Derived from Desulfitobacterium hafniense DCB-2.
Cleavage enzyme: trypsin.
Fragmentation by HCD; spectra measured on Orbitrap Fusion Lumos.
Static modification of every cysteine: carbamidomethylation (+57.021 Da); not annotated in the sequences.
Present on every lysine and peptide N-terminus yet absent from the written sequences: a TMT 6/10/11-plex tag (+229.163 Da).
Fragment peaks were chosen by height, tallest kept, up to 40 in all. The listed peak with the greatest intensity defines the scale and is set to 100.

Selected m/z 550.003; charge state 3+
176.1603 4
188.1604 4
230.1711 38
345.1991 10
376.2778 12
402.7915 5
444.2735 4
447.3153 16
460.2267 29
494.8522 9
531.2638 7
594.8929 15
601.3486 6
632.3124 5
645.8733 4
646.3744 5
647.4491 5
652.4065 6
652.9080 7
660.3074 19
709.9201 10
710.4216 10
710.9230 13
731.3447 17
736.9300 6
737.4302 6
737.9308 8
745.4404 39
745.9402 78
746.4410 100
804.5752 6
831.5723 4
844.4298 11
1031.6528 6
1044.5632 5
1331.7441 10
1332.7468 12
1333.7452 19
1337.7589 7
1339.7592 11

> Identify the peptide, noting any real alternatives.
DDAEAIKAK
Confidence in the match: 99%
Runners-up: none in contention

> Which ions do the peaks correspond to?
230.1711 tag ion
345.1991 b1
376.2778 y1
402.7915 y3^2+
447.3153 y2
460.2267 b2
494.8522 y5^2+
531.2638 b3
594.8929 y7^2+
601.3486 b7^2+
632.3124 a4
652.4065 y8^2+
652.9080 y8^2+ 13C
660.3074 b4
731.3447 b5
804.5752 y3
844.4298 b6

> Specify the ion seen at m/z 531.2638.
The peak at m/z 531.2638 is the ion b3, which here means the first 3 residues (DDA), charge 1+.

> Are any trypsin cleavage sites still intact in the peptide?
missed=1; after K7.

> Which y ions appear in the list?
y1, y2, y3, y5, y7 and y8.

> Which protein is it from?
Large ribosomal subunit protein bL12 (rplL, B8G1V3), residues 105 to 113.